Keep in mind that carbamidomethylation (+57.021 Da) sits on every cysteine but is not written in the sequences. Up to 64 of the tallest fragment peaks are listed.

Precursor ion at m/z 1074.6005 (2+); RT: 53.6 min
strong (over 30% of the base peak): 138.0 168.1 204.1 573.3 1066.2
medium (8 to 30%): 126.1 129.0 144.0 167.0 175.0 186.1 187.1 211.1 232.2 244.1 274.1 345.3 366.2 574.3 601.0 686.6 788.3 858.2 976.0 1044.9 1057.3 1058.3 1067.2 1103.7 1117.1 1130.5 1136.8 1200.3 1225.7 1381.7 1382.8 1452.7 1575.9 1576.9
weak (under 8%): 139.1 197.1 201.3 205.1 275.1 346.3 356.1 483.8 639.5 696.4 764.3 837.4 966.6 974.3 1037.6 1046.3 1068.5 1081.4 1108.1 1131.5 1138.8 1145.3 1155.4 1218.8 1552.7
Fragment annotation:
573.3  y5
345.3  y3
1576.9  b14 iso1
1575.9  b14
175.0  y1
574.3  y5 iso1
1225.7  y10
1381.7  y12
211.1  b2-NH3
1382.8  y12 iso1
232.2  y2
601.0  b11^2
1452.7  y13
1037.6  b10
696.4  b6
Candidates:
1. ARKQIVAGVNYFLDVELGR	confident, 99%
Elemental formula: C97H158N28O27
Share of listed intensity explained: 22%
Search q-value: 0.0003
Source protein: Cystatin-C (CST3, P01034)
Observed mass: 2147.186 Da
Order not fixed by the main ion series: A1-V6, G8-V9, F12-D14, V15-E16

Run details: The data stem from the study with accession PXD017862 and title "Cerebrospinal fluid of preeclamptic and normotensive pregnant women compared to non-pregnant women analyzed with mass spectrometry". This sample is of Homo sapiens origin. Conditions of this sample: material: cerebrospinal fluid; clinical group: non-pregnant. Proteins were cut into peptides with trypsin. MS/MS on Orbitrap Fusion Lumos, fragmentation by HCD. Fragment tolerance: 0.5 m/z.